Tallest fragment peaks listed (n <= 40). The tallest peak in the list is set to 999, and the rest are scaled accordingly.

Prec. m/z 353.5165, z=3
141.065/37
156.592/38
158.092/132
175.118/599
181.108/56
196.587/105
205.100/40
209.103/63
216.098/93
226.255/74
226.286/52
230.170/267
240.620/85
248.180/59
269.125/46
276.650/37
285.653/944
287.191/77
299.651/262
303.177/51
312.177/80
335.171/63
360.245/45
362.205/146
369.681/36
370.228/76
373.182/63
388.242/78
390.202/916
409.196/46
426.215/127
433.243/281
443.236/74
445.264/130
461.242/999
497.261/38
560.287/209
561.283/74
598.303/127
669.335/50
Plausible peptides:
1. (+229.16)-C(+57.02)AHASQR (confident, 98%)
PTMs: a TMT 6/10/11-plex tag on the N-terminus and carbamidomethylation on C1; Error: -1.3 ppm; Cleavages seen: 6 of 6; Source protein: Sperm-associated antigen 5 (SPAG5, Q96R06); Protein's organism: Homo sapiens; Cleavage: one end was not made by the enzyme; Stretches of unproven order: none
Fragment assignments: 461.242 (b2), 390.202 (b1), 175.118 (y1), 433.243 (a2), 230.170 (intact tag), 299.651 (b3 2+), 362.205 (a1), 158.092 (y1-NH3), 598.303 (b3), 216.098 (internal-SQ), 443.236 (b2-H2O), 209.103 (internal-AH), 335.171 (b4 2+), 373.182 (y3-NH3), 181.108 (internal-AH-CO), 303.177 (y2), 669.335 (b4), 369.681 (b5-H2O 2+)

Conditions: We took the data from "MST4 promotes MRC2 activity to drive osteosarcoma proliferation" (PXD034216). Organism: Homo sapiens. The protein sample was treated with trypsin for digestion. Instrument: Orbitrap Fusion (fragmentation by HCD).